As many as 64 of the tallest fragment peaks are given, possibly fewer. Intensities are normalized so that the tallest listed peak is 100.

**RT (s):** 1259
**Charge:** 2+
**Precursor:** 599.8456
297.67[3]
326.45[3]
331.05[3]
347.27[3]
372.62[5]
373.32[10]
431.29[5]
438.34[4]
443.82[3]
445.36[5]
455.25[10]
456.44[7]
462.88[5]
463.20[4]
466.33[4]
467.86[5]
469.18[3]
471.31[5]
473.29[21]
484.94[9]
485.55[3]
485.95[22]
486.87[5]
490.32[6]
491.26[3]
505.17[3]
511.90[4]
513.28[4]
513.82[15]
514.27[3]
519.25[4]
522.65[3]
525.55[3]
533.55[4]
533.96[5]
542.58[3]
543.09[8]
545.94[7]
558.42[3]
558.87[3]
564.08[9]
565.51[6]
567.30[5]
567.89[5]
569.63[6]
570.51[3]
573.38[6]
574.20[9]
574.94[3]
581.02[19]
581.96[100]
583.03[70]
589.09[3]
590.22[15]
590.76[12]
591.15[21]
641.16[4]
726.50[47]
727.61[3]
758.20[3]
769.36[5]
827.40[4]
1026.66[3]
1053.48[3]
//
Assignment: TASNVPASVPKK, near certain
PTMs: none
Formula: C52H91N15O17
Calculated monoisotopic mass: 1197.6717 Da
Error: +4.1 ppm
Fragment annotation:
445.36 a5
455.25 b5-H2O
471.31 y4
473.29 b5
513.82 y10++
558.42 y5
591.15 precursor-H2O++
726.50 y7
727.61 y7 isotope
827.40 b9
1026.66 y10

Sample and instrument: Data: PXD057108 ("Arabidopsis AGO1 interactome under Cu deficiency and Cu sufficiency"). The sample was prepared from Arabidopsis thaliana. Seedlings grown 12 days on Cu-sufficient or Cu-deficient plates; TST-AGO1 complexes purified on Strep-Tactin XT; short SDS-PAGE, in-gel trypsin digestion, C18 desalting; nanoLC C18 60 min gradient, Orbitrap Fusion positive DDA Top50 with CID ion-trap MS/MS. Cleaved with trypsin. MS instrument: Orbitrap Fusion | fragmentation: CID. Fragment m/z values are accurate only to about 0.5.